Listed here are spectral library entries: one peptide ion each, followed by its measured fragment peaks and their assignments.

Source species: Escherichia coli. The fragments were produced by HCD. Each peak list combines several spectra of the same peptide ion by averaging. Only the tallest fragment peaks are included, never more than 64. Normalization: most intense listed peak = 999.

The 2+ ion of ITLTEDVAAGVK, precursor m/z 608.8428
84.045	80	imm(E-H2O)
84.081	66	imm(K-NH3)
86.097	999	imm(L/I)
98.830	20	?
101.071	143	?
102.055	39	imm(E)
104.053	32	?
110.072	114	?
115.087	21	?
120.081	114	?
129.102	127	y1-H2O
130.086	42	y1-NH3
136.076	111	?
141.102	31	?
142.122	118	?
143.117	44	int. VA-CO
147.113	95	y1
152.107	29	?
155.081	33	?
157.133	29	?
169.097	37	?
169.133	56	?
171.113	33	int. VA
173.092	28	?
173.128	110	?
175.119	75	?
183.113	32	?
183.149	32	?
185.165	23	?
186.087	23	?
186.124	21	?
187.144	523	a2
197.128	237	b2-H2O
199.180	39	?
201.087	23	?
201.123	170	?
213.159	22	?
216.142	22	?
218.150	21	?
226.118	98	?
231.097	19	int. TE
240.134	23	?
298.176	23	?
303.202	76	y3
310.212	112	b3-H2O
326.171	38	?
327.167	29	?
346.125	21	int. TED
351.203	27	?
374.240	90	y4
436.224	25	?
445.279	89	y5
492.772	29	y10-H2O(2+)
543.299	52	y11-H2O(2+)
544.346	74	y6
659.373	120	y7
788.414	196	y8
790.418	289	?
801.447	55	?
889.461	413	y9
984.533	22	y10-H2O
1002.546	301	y10
1085.578	22	y11-H2O
1103.590	192	y11
Chance of being right: 99%

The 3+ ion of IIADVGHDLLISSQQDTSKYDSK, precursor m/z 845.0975
101.072	75	imm(Q)
110.072	76	imm(H)
129.103	262	y1-H2O
130.087	81	y1-NH3
147.113	172	y1
170.056	83	?
186.124	49	?
188.067	80	?
199.181	636	a2
214.119	59	?
216.098	67	int. SQ
216.135	81	y2-H2O
231.109	65	?
234.145	369	y2
248.161	100	?
259.104	485	?
310.115	54	int. GHD
349.173	80	y3
372.189	246	?
413.240	98	b4
443.226	100	?
512.236	121	y4
536.285	56	?
559.347	51	?
583.287	48	?
640.331	59	y5
687.315	65	y12(2+)
727.363	86	y6
770.045	54	?
806.961	49	?
815.466	244	?
815.967	999	?
822.420	89	?
828.411	152	y7
874.403	61	?
875.405	86	?
935.505	164	?
943.439	170	y8
987.487	80	?
988.491	143	?
1011.494	68	?
1011.995	94	?
1037.491	52	?
1047.586	354	b10
1054.469	103	y9-NH3
1061.029	49	y19(2+)
1071.492	97	y9
1071.608	82	?
1072.599	93	?
1087.557	63	?
1119.043	47	?
1145.559	53	?
1154.062	153	y21(2+)
1160.669	123	b11
1182.530	55	y10-NH3
1228.614	49	?
1245.631	105	?
1246.631	138	?
1286.589	85	y11
1299.656	48	?
1316.666	81	?
1317.668	90	?
1373.621	194	y12
1486.701	67	y13
Chance of being right: 99%

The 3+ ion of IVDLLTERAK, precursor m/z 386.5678
84.045	33	imm(E-H2O)
84.082	212	imm(K-NH3)
86.097	999	imm(L/I)
102.056	26	imm(E)
104.054	24	?
110.072	58	?
116.071	37	?
120.081	115	?
127.087	37	?
129.103	192	y1-H2O
130.087	67	y1-NH3
131.082	53	?
136.076	30	?
141.103	29	?
143.119	22	?
147.113	86	y1
155.082	42	?
157.134	30	?
159.093	26	?
169.098	46	?
171.113	23	?
173.129	30	?
175.120	65	?
183.113	20	?
183.150	30	?
185.165	427	a2
187.108	47	int. VD-CO
197.130	20	int. LT-H2O
199.181	71	int. LL-CO
201.124	359	y2-NH3
213.160	97	b2
215.103	74	int. VD
215.139	41	int. LT
217.135	22	?
227.176	23	int. LL
229.119	180	int. DL
244.132	29	?
244.166	63	?
262.140	23	?
314.173	22	?
328.187	92	b3
342.203	32	int. DLL
359.217	96	y6(2+)
374.252	39	y3
412.259	21	?
415.760	92	y7(2+)
464.789	31	?
473.274	143	y8(2+)
476.249	34	?
503.294	87	y4
522.807	113	y9(2+)
529.310	33	?
559.347	69	?
560.339	28	?
586.336	29	y5-H2O
587.325	23	?
589.331	40	?
604.343	464	y5
658.428	29	?
672.435	31	?
699.418	22	y6-H2O
717.427	309	y6
830.512	66	y7
945.536	44	y8
Chance of being right: 99%

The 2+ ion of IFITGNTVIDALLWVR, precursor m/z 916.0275
129.103	536	?
136.077	226	?
143.119	197	?
147.114	90	?
159.093	119	imm(W)
175.092	91	?
175.120	334	y1
183.151	178	?
185.167	87	?
186.125	119	?
187.146	87	int. IT-CO
197.130	113	int. IT-H2O
199.182	99	int. LL-CO
201.125	103	int. TV
203.086	198	?
211.146	173	?
215.141	294	int. IT
217.136	132	?
226.120	92	?
227.104	97	?
227.177	87	int. LL
229.156	359	?
230.115	166	?
233.167	682	a2
244.132	125	?
244.167	256	?
245.113	175	?
260.109	420	?
261.162	999	b2
263.141	83	?
274.189	101	y2
326.210	364	?
345.198	198	?
360.195	179	?
374.247	88	b3
428.217	135	?
460.271	175	y3
573.355	123	y4
583.328	119	?
620.331	104	?
708.393	88	?
757.480	316	y6
786.398	87	?
827.435	86	?
872.508	317	y7
908.503	94	?
933.524	85	?
985.591	574	y8
1004.556	86	?
1027.023	103	?
1055.574	116	?
1083.562	121	?
1084.661	334	y9
1185.709	233	y10
1245.183	257	?
1274.653	85	?
1299.752	176	y11
1339.744	94	y12-NH3
1356.774	434	y12
1440.784	134	y13-NH3
1457.794	848	?
1458.769	962	?
1459.748	411	?
1570.906	154	y14
Chance of being right: 99%